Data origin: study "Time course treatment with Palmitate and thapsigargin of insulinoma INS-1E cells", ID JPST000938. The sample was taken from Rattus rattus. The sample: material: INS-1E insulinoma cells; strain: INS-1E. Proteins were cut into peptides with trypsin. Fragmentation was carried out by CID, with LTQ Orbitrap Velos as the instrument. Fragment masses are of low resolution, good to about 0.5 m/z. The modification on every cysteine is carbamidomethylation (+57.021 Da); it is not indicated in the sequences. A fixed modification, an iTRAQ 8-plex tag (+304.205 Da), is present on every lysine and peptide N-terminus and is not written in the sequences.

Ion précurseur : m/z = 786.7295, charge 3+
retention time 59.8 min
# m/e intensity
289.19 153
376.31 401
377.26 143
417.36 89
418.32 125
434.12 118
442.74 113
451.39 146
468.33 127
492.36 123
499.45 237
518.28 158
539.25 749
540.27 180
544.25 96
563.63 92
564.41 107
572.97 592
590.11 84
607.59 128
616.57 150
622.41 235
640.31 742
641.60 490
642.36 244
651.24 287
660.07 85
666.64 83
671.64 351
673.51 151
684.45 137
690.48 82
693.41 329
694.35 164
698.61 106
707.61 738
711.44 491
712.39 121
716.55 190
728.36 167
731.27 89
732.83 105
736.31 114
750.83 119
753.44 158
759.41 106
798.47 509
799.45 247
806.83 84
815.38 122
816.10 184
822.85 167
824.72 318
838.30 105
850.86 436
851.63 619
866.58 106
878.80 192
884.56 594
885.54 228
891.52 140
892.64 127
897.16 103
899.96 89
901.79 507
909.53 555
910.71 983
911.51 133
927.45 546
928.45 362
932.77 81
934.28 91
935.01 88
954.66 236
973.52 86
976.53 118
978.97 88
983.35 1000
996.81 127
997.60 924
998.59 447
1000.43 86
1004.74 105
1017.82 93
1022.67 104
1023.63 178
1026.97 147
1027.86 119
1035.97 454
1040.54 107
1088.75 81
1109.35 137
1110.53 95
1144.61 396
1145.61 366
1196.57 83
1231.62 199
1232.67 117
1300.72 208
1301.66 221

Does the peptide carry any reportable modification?
No, none.

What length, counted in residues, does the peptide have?
18 residues long.

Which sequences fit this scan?
YSESLLFSSLESATYSNR
Match confidence: confident, 99%

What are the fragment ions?
289.19 y2, 376.31 y3, 539.25 y4, 640.31 y5, 711.44 y6, 798.47 y7, 927.45 y8, 1040.54 y9, 564.41 y10(2+), 838.30 y15(2+), 468.33 b1, 684.45 b3, 884.56 b5, 997.60 b6, 1144.61 b7, 1231.62 b8, 660.07 b9(2+), 716.55 b10(2+), 824.72 b12(2+), 910.71 b14(2+), 1035.97 b16(2+), 753.44 b4-H2O, 866.58 b5-H2O, 707.61 b10-H2O(2+), 377.26 y3 M+1, 540.27 y4 M+1, 712.39 y6 M+1, 799.45 y7 M+1, 885.54 b5 M+1, 928.45 y8 M+1, 998.59 b6 M+1, 1232.67 b8 M+1

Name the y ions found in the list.
y2, y3, y4, y5, y6, y7, y8, y9, y10 and y15.

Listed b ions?
b1, b3, b5, b6, b7, b8, b9, b10, b12, b14 and b16.

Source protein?
Mitochondrial import receptor subunit TOM34 (Tomm34, Q3KRD5, Rattus norvegicus), residues 216 to 233.

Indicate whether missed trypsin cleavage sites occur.
It has none.